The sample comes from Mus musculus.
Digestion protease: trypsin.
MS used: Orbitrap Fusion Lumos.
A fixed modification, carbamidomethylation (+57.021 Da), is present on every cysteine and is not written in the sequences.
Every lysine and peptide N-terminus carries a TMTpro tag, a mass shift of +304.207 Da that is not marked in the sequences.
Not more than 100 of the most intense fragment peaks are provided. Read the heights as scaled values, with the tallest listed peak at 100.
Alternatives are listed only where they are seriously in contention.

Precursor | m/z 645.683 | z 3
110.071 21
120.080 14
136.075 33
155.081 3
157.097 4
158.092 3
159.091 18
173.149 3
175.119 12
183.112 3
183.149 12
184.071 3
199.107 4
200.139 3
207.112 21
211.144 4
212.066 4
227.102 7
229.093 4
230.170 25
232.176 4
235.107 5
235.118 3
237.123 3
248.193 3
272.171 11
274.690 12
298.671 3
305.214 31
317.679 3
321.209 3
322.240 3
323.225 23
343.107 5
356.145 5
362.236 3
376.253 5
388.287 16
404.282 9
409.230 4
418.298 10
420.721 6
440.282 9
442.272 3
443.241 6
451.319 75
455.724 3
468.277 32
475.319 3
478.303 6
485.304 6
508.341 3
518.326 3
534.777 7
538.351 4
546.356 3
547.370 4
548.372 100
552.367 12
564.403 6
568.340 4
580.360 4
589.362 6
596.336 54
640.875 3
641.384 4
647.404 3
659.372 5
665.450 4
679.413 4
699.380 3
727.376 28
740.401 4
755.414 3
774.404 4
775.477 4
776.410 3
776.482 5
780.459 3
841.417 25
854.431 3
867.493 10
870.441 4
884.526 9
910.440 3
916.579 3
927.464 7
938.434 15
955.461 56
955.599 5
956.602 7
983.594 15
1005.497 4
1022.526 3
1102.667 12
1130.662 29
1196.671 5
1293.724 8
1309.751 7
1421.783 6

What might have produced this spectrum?
YQMNNISTMPK
Confidence: confident, 99%

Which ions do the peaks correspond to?
136.075 [Y immonium], 229.093 [int(NN)], 274.690 [y2²⁺], 305.214 [tag ion], 440.282 [a1], 451.319 [y1], 468.277 [b1], 548.372 [y2], 568.340 [a2], 596.336 [b2], 679.413 [y3], 699.380 [a3], 727.376 [b3], 780.459 [y4], 841.417 [b4], 867.493 [y5], 927.464 [a5], 938.434 [b5-NH3], 955.461 [b5]

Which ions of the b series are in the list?
b1, b2, b3, b4 and b5.

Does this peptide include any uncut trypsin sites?
Count: 0.